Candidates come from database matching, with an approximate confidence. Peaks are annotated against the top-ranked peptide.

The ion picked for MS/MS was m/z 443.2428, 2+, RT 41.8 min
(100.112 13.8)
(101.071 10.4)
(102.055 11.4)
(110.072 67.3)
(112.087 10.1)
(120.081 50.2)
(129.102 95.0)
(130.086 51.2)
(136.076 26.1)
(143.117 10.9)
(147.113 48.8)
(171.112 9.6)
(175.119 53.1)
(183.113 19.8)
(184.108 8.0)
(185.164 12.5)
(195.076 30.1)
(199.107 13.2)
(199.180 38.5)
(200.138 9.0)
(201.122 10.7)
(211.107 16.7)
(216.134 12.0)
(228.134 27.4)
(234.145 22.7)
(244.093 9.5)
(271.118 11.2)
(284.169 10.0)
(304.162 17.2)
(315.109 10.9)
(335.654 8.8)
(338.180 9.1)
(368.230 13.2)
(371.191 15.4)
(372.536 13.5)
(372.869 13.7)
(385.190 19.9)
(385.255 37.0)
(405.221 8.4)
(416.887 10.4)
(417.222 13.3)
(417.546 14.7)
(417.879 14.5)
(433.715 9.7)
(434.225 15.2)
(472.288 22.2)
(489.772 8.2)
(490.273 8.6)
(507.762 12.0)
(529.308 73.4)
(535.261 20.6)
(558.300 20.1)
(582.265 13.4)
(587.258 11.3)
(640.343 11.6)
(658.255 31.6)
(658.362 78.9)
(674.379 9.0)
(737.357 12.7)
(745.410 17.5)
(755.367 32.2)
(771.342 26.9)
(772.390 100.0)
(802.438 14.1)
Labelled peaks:
y1: 175.119
y3: 385.255
y4: 472.288
y5: 529.308
y7: 772.390
b2: 228.134
y3-NH3: 368.230
y6-H2O: 640.343
y7-NH3: 755.367
b2-NH3: 211.107
a2: 200.138
immonium E: 102.055
immonium R-NH3: 112.087
Possible identities: {"INEGSPLR": "99%"}
Calculated monoisotopic mass: 884.4716 Da; Error: -0.6 ppm; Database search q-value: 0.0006; Taxon: Mus musculus; Measured neutral mass: 884.471 Da

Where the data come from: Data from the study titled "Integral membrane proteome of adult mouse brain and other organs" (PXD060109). Species of origin: Mus musculus. Conditions of this sample: genotype: wild type; material: bladder; extract: integral membrane fraction (carbonate-extracted); time: adult. The enzyme used for digestion was trypsin.